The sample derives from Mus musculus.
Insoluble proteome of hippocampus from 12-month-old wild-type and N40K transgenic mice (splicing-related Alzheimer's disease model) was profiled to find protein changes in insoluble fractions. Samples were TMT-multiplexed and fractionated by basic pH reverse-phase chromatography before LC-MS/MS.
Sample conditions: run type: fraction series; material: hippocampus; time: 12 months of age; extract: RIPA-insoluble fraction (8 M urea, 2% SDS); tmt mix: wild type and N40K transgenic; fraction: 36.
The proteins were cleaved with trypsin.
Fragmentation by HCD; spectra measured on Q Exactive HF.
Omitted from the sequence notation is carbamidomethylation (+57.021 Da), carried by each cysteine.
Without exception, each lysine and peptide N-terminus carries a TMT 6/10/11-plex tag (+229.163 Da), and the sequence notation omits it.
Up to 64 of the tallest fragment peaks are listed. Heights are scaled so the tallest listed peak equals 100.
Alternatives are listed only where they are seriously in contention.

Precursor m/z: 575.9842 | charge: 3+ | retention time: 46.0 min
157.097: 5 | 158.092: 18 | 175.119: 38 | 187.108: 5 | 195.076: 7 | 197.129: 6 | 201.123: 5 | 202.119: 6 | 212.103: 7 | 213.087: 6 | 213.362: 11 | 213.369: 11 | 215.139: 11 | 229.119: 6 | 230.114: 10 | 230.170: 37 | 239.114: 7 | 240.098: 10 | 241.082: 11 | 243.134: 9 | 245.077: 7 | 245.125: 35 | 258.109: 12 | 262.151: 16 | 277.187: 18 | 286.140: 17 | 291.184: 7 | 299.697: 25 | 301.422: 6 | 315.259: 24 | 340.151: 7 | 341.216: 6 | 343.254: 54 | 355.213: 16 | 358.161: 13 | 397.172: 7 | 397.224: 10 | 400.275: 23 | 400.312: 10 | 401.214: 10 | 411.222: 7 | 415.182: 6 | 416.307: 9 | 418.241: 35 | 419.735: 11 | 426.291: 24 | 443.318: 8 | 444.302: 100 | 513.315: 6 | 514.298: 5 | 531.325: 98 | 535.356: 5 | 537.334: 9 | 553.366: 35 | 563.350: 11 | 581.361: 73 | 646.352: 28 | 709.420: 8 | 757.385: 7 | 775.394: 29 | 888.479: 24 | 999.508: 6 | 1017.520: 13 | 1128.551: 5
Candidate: ITHQELEDLGVSR
ID confidence: almost certain
Formula: C71[13C]4H125N20[15N]O25
Explained intensity: 83%
Backbone bonds with an ion: 11 of 12
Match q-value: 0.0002
Organism: Mus musculus
Residues whose order the peaks leave open: G10-V11
Fragment assignments: 175.119 -> y1, 262.151 -> y2, 418.241 -> y4, 531.325 -> y5, 646.352 -> y6, 775.394 -> y7, 888.479 -> y8, 1017.520 -> y9, 343.254 -> b1, 444.302 -> b2, 581.361 -> b3, 291.184 -> b3^2+, 709.420 -> b4, 355.213 -> b4^2+, 419.735 -> b5^2+, 158.092 -> y1-NH3, 245.125 -> y2-NH3, 401.214 -> y4-NH3, 513.315 -> y5-H2O, 514.298 -> y5-NH3, 757.385 -> y7-H2O, 999.508 -> y9-H2O, 1128.551 -> y10-NH3, 426.291 -> b2-H2O, 563.350 -> b3-H2O, 411.222 -> b5-NH3^2+, 315.259 -> a1, 416.307 -> a2, 553.366 -> a3, 157.097 -> internal GV, 187.108 -> internal VS, 201.123 -> internal DL-CO, 215.139 -> internal EL-CO, 229.119 -> internal DL, 230.114 -> internal QE-CO, 239.114 -> internal TH, 240.098 -> internal QE-H2O, 243.134 -> internal EL, 245.077 -> internal ED, 258.109 -> internal QE, 286.140 -> internal DLG, 340.151 -> internal LED-H2O, 358.161 -> internal LED, 415.182 -> internal EDLG, 230.170 -> cleaved tag